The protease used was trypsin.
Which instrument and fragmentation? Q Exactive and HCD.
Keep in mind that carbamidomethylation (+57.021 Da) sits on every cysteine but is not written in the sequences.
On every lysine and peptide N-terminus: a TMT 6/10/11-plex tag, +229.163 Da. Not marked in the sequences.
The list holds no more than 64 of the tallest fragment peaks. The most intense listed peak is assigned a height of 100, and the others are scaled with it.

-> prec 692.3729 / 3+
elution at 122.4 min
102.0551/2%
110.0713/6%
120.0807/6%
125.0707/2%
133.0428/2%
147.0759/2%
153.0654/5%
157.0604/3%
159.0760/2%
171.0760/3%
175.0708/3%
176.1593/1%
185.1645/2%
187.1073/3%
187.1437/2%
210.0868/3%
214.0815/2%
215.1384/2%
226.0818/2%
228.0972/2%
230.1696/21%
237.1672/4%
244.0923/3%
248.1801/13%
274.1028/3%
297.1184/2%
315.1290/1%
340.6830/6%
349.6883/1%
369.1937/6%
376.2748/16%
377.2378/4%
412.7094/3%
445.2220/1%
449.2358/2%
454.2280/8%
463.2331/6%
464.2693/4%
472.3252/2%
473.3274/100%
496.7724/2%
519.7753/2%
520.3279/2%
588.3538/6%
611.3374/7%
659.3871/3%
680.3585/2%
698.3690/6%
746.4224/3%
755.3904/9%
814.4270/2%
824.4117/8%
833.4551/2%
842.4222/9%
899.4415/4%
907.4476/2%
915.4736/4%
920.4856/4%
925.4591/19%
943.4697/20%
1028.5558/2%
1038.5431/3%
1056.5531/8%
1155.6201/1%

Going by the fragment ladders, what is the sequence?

The 3+ precursor ion, m/z 692.3729, has neutral mass 2074.097 Da.

y ladder as read from the C-terminus, with water plus a proton (19.018) as the base:
y1 376.2748: +357.2570 = K(+229.16)
y2 473.3274: +97.0526 = P
y3 588.3538: +115.0264 = D
y4 659.3871: +71.0333 = A
y5 746.4224: +87.0353 = S
y6 833.4551: +87.0327 = S
y7 920.4856: +87.0305 = S
Beyond the last y ion, up to the whole peptide (MH+): 1154.62 = a gap, not read here

Stepping through the b ions from the N-terminus, beginning from a proton (1.007):
b1 377.2378: +376.2305 = F with the terminal +229.16
b2 464.2693: +87.0315 = S
b3 611.3374: +147.0681 = F
b4 698.3690: +87.0316 = S
b5 755.3904: +57.0214 = G
b6 842.4222: +87.0318 = S
b7 943.4697: +101.0475 = T
b8 1056.5531: +113.0834 = L/I
b9 1155.6201: +99.0670 = V

This spectrum was matched to FSFSGSTLVSSSADPK, which has a computed mass of 2074.099 Da. The mass differences alone cannot distinguish L from I.

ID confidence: near certain
Peak labels: 120.0807 immonium F | 147.0759 internal SS-CO | 157.0604 internal SS-H2O | 159.0760 internal SA | 175.0708 internal SS | 187.1073 internal VS | 187.1437 internal TL-CO | 215.1384 internal TL | 230.1696 tag ion | 237.1672 y2++ | 274.1028 internal SAD | 376.2748 y1 | 377.2378 b1 | 464.2693 b2 | 473.3274 y2 | 588.3538 y3 | 611.3374 b3 | 659.3871 y4 | 680.3585 b4-H2O | 698.3690 b4 | 746.4224 y5 | 755.3904 b5 | 814.4270 a6 | 824.4117 b6-H2O | 833.4551 y6 | 842.4222 b6 | 915.4736 a7 | 920.4856 y7 | 925.4591 b7-H2O | 943.4697 b7 | 1028.5558 a8 | 1038.5431 b8-H2O | 1056.5531 b8 | 1155.6201 b9